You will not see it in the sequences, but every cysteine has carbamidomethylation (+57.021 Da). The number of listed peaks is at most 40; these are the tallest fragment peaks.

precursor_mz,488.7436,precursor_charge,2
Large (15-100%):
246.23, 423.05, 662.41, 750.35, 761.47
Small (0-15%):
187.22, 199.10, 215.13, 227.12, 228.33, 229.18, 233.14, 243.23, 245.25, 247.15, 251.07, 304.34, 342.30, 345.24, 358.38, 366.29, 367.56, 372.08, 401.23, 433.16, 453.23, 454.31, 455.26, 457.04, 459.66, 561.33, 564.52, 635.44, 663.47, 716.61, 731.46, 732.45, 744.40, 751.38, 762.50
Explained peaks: 304.34 [y2+ +ER]; 433.16 [y3+ +E]; 635.44 [y5+ +AM]; 750.35 [y6+ +D]; 227.12 [b2+ +LI]; 342.30 [b3+ +D]; 732.45 [y6-H2O+]; 199.10 [a2+]; 751.38 [y6+ isotope]
Top candidate: LIDAMEER (0.99)
Modifications: none | Elemental formula: C40H69N11O15S | Calculated monoisotopic mass: 975.4695 Da | Error: +3.2 ppm | Matched intensity: 40% | Bonds covered: 4 of 7 | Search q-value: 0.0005 | Protein's organism: Bacillus subtilis | Order not fixed by the main ion series: A4-M5, E7-R8

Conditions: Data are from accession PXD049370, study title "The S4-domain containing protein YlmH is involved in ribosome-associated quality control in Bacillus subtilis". Taxonomy: Bacillus subtilis subsp. subtilis str. 168. Recorded for this sample: strain: 168; material: cells; medium: LB; extract: anti-FLAG affinity pull-down, in-gel tryptic digest. The enzyme used for digestion was trypsin. Data acquired on Q Exactive Plus. Low-resolution MS/MS; allow 0.5 m/z on fragment masses.